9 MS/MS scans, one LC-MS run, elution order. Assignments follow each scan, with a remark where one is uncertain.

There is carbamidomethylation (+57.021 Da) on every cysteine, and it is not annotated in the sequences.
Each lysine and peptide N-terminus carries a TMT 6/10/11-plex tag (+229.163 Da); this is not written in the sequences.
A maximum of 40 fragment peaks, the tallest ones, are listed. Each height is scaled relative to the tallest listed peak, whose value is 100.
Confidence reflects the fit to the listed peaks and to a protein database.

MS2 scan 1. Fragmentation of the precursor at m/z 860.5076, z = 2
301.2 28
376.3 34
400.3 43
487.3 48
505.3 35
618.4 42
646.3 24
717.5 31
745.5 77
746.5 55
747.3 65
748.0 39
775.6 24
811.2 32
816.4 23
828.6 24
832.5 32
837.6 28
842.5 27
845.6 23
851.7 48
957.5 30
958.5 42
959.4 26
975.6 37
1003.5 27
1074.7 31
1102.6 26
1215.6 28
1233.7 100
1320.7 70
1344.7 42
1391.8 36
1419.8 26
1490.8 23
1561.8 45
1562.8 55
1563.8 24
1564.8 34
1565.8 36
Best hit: VTSEVAASLQQ[+0.9840]K [0.70]; TLAMDTILANAK [0.10]
Observed mass: 1719.001 Da
Fragment matches for the leading candidate:
301.2 28 [a(1)]
376.3 34 [y(1)]
400.3 43 [unknown]
487.3 48 [y(2)-H2O]
505.3 35 [y(2)]
618.4 42 [a(4)]
646.3 24 [b(4)]
717.5 31 [a(5)]
745.5 77 [b(5)]
746.5 55 [y(4)]
747.3 65 [unknown]
748.0 39 [unknown]
775.6 24 [unknown]
811.2 32 [unknown]
816.4 23 [b(6)]
828.6 24 [unknown]
832.5 32 [unknown]
837.6 28 [unknown]
842.5 27 [unknown]
845.6 23 [unknown]
851.7 48 [precursor-H2O++]
957.5 30 [unknown]
958.5 42 [unknown]
959.4 26 [unknown]
975.6 37 [y(7)]
1003.5 27 [unknown]
1074.7 31 [y(8)]
1102.6 26 [unknown]
1215.6 28 [b(10)]
1233.7 100 [unknown]
1320.7 70 [unknown]
1344.7 42 [b(11)]
1391.8 36 [y(11)]
1419.8 26 [unknown]
1490.8 23 [unknown]
1561.8 45 [unknown]
1562.8 55 [unknown]
1563.8 24 [unknown]
1564.8 34 [unknown]
1565.8 36 [unknown]

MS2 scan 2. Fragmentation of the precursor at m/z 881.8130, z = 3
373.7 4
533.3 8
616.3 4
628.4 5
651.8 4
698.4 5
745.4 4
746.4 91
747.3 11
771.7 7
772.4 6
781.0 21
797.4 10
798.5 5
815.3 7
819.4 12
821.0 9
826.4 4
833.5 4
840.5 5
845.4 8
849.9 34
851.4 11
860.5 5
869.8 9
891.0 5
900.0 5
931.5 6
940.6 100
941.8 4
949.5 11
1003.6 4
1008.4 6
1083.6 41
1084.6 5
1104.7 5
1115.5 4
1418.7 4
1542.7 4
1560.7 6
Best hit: TVGTPIAS[+27.9949]VPGSTNTGTVPGSEK [0.15]; TVGT[+27.9949]PIASVPGSTNTGTVPGSEK [0.10]; T[+27.9949]VGTPIASVPGSTNTGTVPGSEK [0.10]
Localization is not certain.
Observed mass: 2642.417 Da
Fragment matches for the leading candidate:
373.7 4 [y(5)++]
533.3 8 [unknown]
616.3 4 [unknown]
628.4 5 [unknown]
651.8 4 [unknown]
698.4 5 [unknown]
745.4 4 [unknown]
746.4 91 [y(5)]
747.3 11 [y(5) 13C]
771.7 7 [unknown]
772.4 6 [unknown]
781.0 21 [y(14)++]
797.4 10 [unknown]
798.5 5 [unknown]
815.3 7 [unknown]
819.4 12 [unknown]
821.0 9 [b(15)++]
826.4 4 [unknown]
833.5 4 [unknown]
840.5 5 [b(16)-H2O++]
845.4 8 [y(6)]
849.9 34 [b(16)++]
851.4 11 [b(7)-H2O]
860.5 5 [unknown]
869.8 9 [b(7)]
891.0 5 [b(17)-H2O++]
900.0 5 [b(17)++]
931.5 6 [unknown]
940.6 100 [b(18)-H2O++]
941.8 4 [unknown]
949.5 11 [b(18)++]
1003.6 4 [y(8)]
1008.4 6 [unknown]
1083.6 41 [b(9)]
1084.6 5 [b(9) 13C]
1104.7 5 [y(9)]
1115.5 4 [unknown]
1418.7 4 [unknown]
1542.7 4 [y(14)-H2O]
1560.7 6 [y(14)]

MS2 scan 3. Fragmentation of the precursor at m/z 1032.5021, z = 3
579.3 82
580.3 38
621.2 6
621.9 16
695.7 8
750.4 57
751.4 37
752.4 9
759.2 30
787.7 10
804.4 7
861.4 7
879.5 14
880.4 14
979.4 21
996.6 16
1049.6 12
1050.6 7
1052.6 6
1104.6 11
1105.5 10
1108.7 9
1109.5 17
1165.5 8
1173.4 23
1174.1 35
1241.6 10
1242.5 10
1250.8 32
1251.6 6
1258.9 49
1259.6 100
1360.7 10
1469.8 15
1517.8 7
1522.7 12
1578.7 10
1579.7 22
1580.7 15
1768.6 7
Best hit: FSDPQWNHFQGPSCQGLEPYNK at M+1 [0.40]; FSDPQWN[+0.9840]HFQGPSCQGLEPYNK [0.20]; FSDPQWNHFQGPSCQ[+0.9840]GLEPYNK [0.15]; FSDPQWNHFQ[+0.9840]GPSCQGLEPYNK [0.10]
A deamidated peptide is hard to tell from a heavier isotope of the unmodified one.
Observed mass: 3094.484 Da (M+1 peak)
Fragment matches for the leading candidate:
579.3 82 [b(3)]
580.3 38 [b(3) 13C]
621.2 6 [b(8)++]
621.9 16 [unknown]
695.7 8 [unknown]
750.4 57 [y(4)]
751.4 37 [unknown]
752.4 9 [unknown]
759.2 30 [b(10)++]
787.7 10 [b(11)++]
804.4 7 [b(5)]
861.4 7 [y(5)-H2O]
879.5 14 [y(5)]
880.4 14 [unknown]
979.4 21 [unknown]
996.6 16 [unknown]
1049.6 12 [y(7)]
1050.6 7 [y(7) 13C]
1052.6 6 [unknown]
1104.6 11 [b(7)]
1105.5 10 [b(7) 13C]
1108.7 9 [b(17)++]
1109.5 17 [unknown]
1165.5 8 [unknown]
1173.4 23 [b(18)++]
1174.1 35 [unknown]
1241.6 10 [b(8)]
1242.5 10 [b(8) 13C]
1250.8 32 [unknown]
1251.6 6 [unknown]
1258.9 49 [y(19)++]
1259.6 100 [unknown]
1360.7 10 [unknown]
1469.8 15 [unknown]
1517.8 7 [unknown]
1522.7 12 [unknown]
1578.7 10 [y(12)]
1579.7 22 [unknown]
1580.7 15 [unknown]
1768.6 7 [unknown]

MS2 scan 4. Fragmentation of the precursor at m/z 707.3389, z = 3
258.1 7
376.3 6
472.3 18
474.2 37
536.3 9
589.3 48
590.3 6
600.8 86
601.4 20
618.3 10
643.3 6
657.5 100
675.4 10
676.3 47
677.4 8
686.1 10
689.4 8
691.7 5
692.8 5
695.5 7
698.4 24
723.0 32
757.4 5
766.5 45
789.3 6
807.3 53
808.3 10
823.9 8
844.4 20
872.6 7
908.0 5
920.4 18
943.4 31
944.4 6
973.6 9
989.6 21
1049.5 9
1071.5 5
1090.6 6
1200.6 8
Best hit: AMADPEVQQ[+0.9840]IMSDPAMR [0.95]
Mass error: -0.1 ppm; Observed mass: 2118.995 Da; Order not shown by the fragments: A1-D4, P5-E6
Fragment matches:
258.1 7 [unknown]
376.3 6 [unknown]
472.3 18 [b(7)++]
474.2 37 [y(4)]
536.3 9 [b(8)++]
589.3 48 [y(5)]
590.3 6 [unknown]
600.8 86 [b(9)++]
601.4 20 [unknown]
618.3 10 [b(4)]
643.3 6 [unknown]
657.5 100 [b(10)++]
675.4 10 [unknown]
676.3 47 [y(6)]
677.4 8 [y(6) 13C]
686.1 10 [unknown]
689.4 8 [unknown]
691.7 5 [unknown]
692.8 5 [unknown]
695.5 7 [unknown]
698.4 24 [b(5)-NH3]
723.0 32 [b(11)++]
757.4 5 [b(12)-H2O++]
766.5 45 [b(12)++]
789.3 6 [y(7)-H2O]
807.3 53 [y(7)]
808.3 10 [y(7) 13C]
823.9 8 [b(13)++]
844.4 20 [b(6)]
872.6 7 [b(14)++]
908.0 5 [b(15)++]
920.4 18 [y(8)]
943.4 31 [b(7)]
944.4 6 [b(7) 13C]
973.6 9 [b(16)++]
989.6 21 [unknown]
1049.5 9 [y(9)]
1071.5 5 [b(8)]
1090.6 6 [unknown]
1200.6 8 [b(9)]

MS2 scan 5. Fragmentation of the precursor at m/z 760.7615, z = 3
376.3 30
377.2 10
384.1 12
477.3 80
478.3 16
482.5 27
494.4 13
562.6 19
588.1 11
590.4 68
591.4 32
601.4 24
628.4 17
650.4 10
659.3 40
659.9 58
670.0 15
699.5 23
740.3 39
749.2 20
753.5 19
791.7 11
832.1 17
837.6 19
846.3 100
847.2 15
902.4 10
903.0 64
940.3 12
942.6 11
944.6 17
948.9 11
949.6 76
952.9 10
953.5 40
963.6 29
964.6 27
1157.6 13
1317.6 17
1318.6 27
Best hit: AITIAN[+0.9840]QTNCPLYITK [0.60]; AITIANQ[+0.9840]TNCPLYITK [0.25]; AITIANQTN[+0.9840]CPLYITK [0.10]
Localization is not certain.
Observed mass: 2279.263 Da
Fragment matches for the leading candidate:
376.3 30 [y(1)]
377.2 10 [y(1) 13C]
384.1 12 [unknown]
477.3 80 [y(2)]
478.3 16 [y(2) 13C]
482.5 27 [y(6)++]
494.4 13 [unknown]
562.6 19 [unknown]
588.1 11 [unknown]
590.4 68 [y(3)]
591.4 32 [y(3) 13C]
601.4 24 [unknown]
628.4 17 [b(4)]
650.4 10 [b(10)-H2O++]
659.3 40 [b(10)++]
659.9 58 [unknown]
670.0 15 [y(9)++]
699.5 23 [unknown]
740.3 39 [unknown]
749.2 20 [unknown]
753.5 19 [y(4)]
791.7 11 [y(11)++]
832.1 17 [unknown]
837.6 19 [unknown]
846.3 100 [b(13)++]
847.2 15 [unknown]
902.4 10 [b(14)++]
903.0 64 [unknown]
940.3 12 [unknown]
942.6 11 [b(7)]
944.6 17 [unknown]
948.9 11 [unknown]
949.6 76 [unknown]
952.9 10 [b(15)++]
953.5 40 [unknown]
963.6 29 [y(6)]
964.6 27 [unknown]
1157.6 13 [b(9)]
1317.6 17 [b(10)]
1318.6 27 [unknown]

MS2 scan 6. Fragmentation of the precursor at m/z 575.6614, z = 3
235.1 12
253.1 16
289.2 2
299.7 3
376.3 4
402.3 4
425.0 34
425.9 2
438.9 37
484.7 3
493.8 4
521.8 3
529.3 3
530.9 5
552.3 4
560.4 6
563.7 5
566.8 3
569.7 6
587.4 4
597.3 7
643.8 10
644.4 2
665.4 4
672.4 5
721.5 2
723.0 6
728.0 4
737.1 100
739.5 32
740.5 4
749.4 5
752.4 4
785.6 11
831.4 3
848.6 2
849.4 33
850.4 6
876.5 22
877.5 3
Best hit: IWPLHPSLLGEPH [0.99]
Mass error: +0.6 ppm; Observed mass: 1723.962 Da; Cleavage: one end was not made by the enzyme; Order not shown by the fragments: I1-W2, P3-L4
Fragment matches:
235.1 12 [y(2)-H2O]
253.1 16 [y(2)]
289.2 2 [unknown]
299.7 3 [unknown]
376.3 4 [unknown]
402.3 4 [unknown]
425.0 34 [y(8)++]
425.9 2 [unknown]
438.9 37 [b(5)++]
484.7 3 [unknown]
493.8 4 [y(9)++]
521.8 3 [unknown]
529.3 3 [b(2)]
530.9 5 [b(7)++]
552.3 4 [y(5)]
560.4 6 [unknown]
563.7 5 [unknown]
566.8 3 [unknown]
569.7 6 [unknown]
587.4 4 [b(8)++]
597.3 7 [unknown]
643.8 10 [b(9)++]
644.4 2 [unknown]
665.4 4 [y(6)]
672.4 5 [b(10)++]
721.5 2 [b(4)-H2O]
723.0 6 [unknown]
728.0 4 [unknown]
737.1 100 [b(11)++]
739.5 32 [b(4)]
740.5 4 [b(4) 13C]
749.4 5 [unknown]
752.4 4 [y(7)]
785.6 11 [b(12)++]
831.4 3 [unknown]
848.6 2 [a(5)]
849.4 33 [y(8)]
850.4 6 [y(8) 13C]
876.5 22 [b(5)]
877.5 3 [b(5) 13C]

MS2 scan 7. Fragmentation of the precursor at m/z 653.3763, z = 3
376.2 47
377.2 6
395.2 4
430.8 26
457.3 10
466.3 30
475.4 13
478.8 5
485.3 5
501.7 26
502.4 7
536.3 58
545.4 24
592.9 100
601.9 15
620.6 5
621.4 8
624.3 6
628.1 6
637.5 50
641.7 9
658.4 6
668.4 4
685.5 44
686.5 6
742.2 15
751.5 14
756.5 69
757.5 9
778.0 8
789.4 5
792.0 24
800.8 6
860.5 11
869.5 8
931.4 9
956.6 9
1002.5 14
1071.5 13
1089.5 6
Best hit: SQNVMAAASIAN[-17.0265]IVK [0.75]
Observed mass: 1957.107 Da
Fragment matches:
376.2 47 [y(1)]
377.2 6 [y(1) 13C]
395.2 4 [b(5)++]
430.8 26 [b(6)++]
457.3 10 [y(2)-H2O or b(7)-H2O++]
466.3 30 [b(7)++]
475.4 13 [y(2)]
478.8 5 [y(7)++]
485.3 5 [unknown]
501.7 26 [b(8)++]
502.4 7 [unknown]
536.3 58 [b(9)-H2O++]
545.4 24 [b(9)++]
592.9 100 [b(10)-H2O++]
601.9 15 [b(10)++]
620.6 5 [unknown]
621.4 8 [unknown]
624.3 6 [unknown]
628.1 6 [unknown]
637.5 50 [b(11)++]
641.7 9 [unknown]
658.4 6 [b(4)]
668.4 4 [y(4)-NH3]
685.5 44 [y(4)]
686.5 6 [y(4) 13C]
742.2 15 [b(13)++]
751.5 14 [unknown]
756.5 69 [y(5)]
757.5 9 [unknown]
778.0 8 [unknown]
789.4 5 [b(5)]
792.0 24 [b(14)++]
800.8 6 [unknown]
860.5 11 [b(6)]
869.5 8 [y(6)]
931.4 9 [b(7)]
956.6 9 [y(7)]
1002.5 14 [b(8)]
1071.5 13 [b(9)-H2O]
1089.5 6 [b(9)]

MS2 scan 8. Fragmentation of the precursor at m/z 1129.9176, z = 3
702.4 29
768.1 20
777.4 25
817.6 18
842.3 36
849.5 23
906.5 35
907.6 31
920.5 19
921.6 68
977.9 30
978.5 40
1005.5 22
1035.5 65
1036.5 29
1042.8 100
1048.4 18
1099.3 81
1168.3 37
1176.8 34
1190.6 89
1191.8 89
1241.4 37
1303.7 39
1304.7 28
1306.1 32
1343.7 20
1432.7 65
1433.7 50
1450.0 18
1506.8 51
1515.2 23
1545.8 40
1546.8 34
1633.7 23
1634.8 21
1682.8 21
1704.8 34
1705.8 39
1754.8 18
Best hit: ETLEFADQENQVAHLELGQVECQLK at M+1 [0.50]; ETLEFADQEN[+0.9840]QVAHLELGQVECQLK [0.25]; ETLEFADQENQ[+0.9840]VAHLELGQVECQLK [0.10]; ETLEFADQ[+0.9840]ENQVAHLELGQVECQLK [0.05]
A deamidated peptide is hard to tell from a heavier isotope of the unmodified one.
Observed mass: 3386.731 Da (M+1 peak)
Fragment matches for the leading candidate:
702.4 29 [b(4)]
768.1 20 [b(11)++]
777.4 25 [y(4)]
817.6 18 [b(12)++]
842.3 36 [y(12)++]
849.5 23 [b(5)]
906.5 35 [y(5)]
907.6 31 [unknown]
920.5 19 [b(6)]
921.6 68 [b(14)++]
977.9 30 [b(15)++]
978.5 40 [unknown]
1005.5 22 [y(6)]
1035.5 65 [b(7)]
1036.5 29 [b(7) 13C]
1042.8 100 [b(16)++]
1048.4 18 [y(16)++]
1099.3 81 [b(17)++]
1168.3 37 [unknown]
1176.8 34 [y(18)++]
1190.6 89 [y(8)]
1191.8 89 [unknown]
1241.4 37 [b(20)++]
1303.7 39 [y(9)]
1304.7 28 [y(9) 13C]
1306.1 32 [b(21)++]
1343.7 20 [y(21)++]
1432.7 65 [y(10)]
1433.7 50 [y(10) 13C]
1450.0 18 [b(23)++]
1506.8 51 [unknown]
1515.2 23 [y(24)++]
1545.8 40 [y(11)]
1546.8 34 [y(11) 13C]
1633.7 23 [b(12)]
1634.8 21 [b(12) 13C]
1682.8 21 [y(12)]
1704.8 34 [b(13)]
1705.8 39 [b(13) 13C]
1754.8 18 [unknown]

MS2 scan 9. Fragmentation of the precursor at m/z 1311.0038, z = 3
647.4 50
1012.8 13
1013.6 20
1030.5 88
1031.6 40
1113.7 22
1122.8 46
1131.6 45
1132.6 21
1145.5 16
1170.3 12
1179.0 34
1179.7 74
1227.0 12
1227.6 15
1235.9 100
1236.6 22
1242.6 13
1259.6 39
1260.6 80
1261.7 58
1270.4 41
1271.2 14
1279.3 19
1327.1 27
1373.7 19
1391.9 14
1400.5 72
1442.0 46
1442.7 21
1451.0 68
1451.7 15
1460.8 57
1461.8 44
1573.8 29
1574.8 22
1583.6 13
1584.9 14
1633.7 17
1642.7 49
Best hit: EQFMENHNPINSATSISNIISIETPNTAPSSK at M+1 [0.50]; EQFMENHNPIN[+0.9840]SATSISNIISIETPNTAPSSK [0.20]; EQFMENHNPINSATSISN[+0.9840]IISIETPNTAPSSK [0.10]; EQFMENHN[+0.9840]PINSATSISNIISIETPNTAPSSK [0.05]
A deamidated peptide is hard to tell from a heavier isotope of the unmodified one.
Observed mass: 3929.990 Da (M+1 peak)
Fragment matches for the leading candidate:
647.4 50 [y(4)]
1012.8 13 [unknown]
1013.6 20 [y(8)-NH3 or b(16)-NH3++]
1030.5 88 [y(8)]
1031.6 40 [y(8) 13C]
1113.7 22 [unknown]
1122.8 46 [b(18)++]
1131.6 45 [y(9)]
1132.6 21 [y(9) 13C]
1145.5 16 [b(7)]
1170.3 12 [b(19)-H2O++]
1179.0 34 [b(19)++]
1179.7 74 [unknown]
1227.0 12 [unknown]
1227.6 15 [unknown]
1235.9 100 [b(20)++]
1236.6 22 [unknown]
1242.6 13 [y(10)-H2O or b(8)-NH3]
1259.6 39 [b(8)]
1260.6 80 [y(10)]
1261.7 58 [y(10) 13C]
1270.4 41 [unknown]
1271.2 14 [unknown]
1279.3 19 [b(21)++]
1327.1 27 [unknown]
1373.7 19 [y(11)]
1391.9 14 [unknown]
1400.5 72 [b(23)++]
1442.0 46 [unknown]
1442.7 21 [y(12)-H2O]
1451.0 68 [b(24)++]
1451.7 15 [b(10)-H2O]
1460.8 57 [y(12)]
1461.8 44 [unknown]
1573.8 29 [y(13)]
1574.8 22 [y(13) 13C]
1583.6 13 [b(11)]
1584.9 14 [unknown]
1633.7 17 [b(28)-NH3++ or b(28)-H2O++]
1642.7 49 [b(28)++ or a(12)]

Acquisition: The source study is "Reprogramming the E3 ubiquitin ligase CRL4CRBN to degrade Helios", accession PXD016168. Derived from Homo sapiens. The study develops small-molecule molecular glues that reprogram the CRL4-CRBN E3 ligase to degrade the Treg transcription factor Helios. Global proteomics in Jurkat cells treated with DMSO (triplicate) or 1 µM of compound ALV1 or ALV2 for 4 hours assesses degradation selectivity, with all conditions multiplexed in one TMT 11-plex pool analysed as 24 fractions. Sample conditions: run type: fraction series; strain: Jurkat; material: cells; health: T-cell acute lymphoblastic leukemia cell line; time: 4 hours; tmt channels: vehicle (DMSO) x3, ALV1 1 µM, ALV2 1 µM; fraction: 5. Peptides were produced with trypsin as the protease. MS instrument: Orbitrap Fusion Lumos | fragmentation: CID. Fragment masses are of low resolution, good to about 0.5 m/z.